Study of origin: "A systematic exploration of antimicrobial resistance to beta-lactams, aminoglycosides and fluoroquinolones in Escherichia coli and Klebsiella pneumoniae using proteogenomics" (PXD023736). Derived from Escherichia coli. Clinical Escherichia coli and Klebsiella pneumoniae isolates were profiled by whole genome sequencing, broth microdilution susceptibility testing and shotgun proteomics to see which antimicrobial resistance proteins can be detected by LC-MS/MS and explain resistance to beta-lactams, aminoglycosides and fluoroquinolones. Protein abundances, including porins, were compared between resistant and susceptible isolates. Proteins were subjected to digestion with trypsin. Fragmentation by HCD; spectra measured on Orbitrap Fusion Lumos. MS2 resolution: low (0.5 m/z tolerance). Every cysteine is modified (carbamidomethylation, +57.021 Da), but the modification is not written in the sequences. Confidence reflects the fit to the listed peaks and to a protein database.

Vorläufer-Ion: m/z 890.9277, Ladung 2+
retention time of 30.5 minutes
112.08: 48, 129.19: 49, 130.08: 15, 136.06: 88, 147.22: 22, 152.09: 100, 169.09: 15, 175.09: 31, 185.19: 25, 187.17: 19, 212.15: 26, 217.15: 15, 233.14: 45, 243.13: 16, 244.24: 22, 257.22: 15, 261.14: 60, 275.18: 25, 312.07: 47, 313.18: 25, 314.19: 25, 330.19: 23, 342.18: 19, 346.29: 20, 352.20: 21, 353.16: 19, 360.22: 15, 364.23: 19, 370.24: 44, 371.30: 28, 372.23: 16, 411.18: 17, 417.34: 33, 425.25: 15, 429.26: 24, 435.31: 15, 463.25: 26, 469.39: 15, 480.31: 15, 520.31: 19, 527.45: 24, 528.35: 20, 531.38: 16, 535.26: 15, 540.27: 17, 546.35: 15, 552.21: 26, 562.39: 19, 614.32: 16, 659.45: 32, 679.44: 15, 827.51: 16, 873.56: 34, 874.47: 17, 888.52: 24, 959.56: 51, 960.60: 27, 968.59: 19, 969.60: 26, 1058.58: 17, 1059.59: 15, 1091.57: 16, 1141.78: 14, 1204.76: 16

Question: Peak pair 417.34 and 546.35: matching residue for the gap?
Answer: The interval measures 129.01 and matches glutamate (E), residue mass 129.04.

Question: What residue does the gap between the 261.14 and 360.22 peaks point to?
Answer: That is a gap of 99.08, so it matches valine (V) (residue mass 99.07).

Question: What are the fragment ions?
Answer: 129.19 y1-H2O+, 147.22 y1+, 233.14 a2+, 243.13 b2-H2O+, 257.22 y2-H2O+, 261.14 b2+, 275.18 y2+, 342.18 b3-H2O+, 346.29 y3+, 360.22 b3+, 417.34 y4+, 429.26 b4-H2O+, 480.31 y9++, 546.35 y5+, 659.45 y6+, 888.52 y8+, 959.56 y9+, 960.60 y9+ isotope, 1058.58 y10+

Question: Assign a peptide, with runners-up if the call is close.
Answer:
- EMVSEM[Oxidation]VANDLEAAKK (confidence 0.99)

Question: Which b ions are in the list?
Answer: b2 and b3.

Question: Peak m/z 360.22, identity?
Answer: The peak at m/z 360.22 is assigned to b3+, which represents the first 3 residues (EMV), charge 1+.

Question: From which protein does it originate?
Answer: GDP-mannose 4,6-dehydratase (gmd, P0AC90), residues 341 to 356.

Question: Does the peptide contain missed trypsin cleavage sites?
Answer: 1 missed, following K15.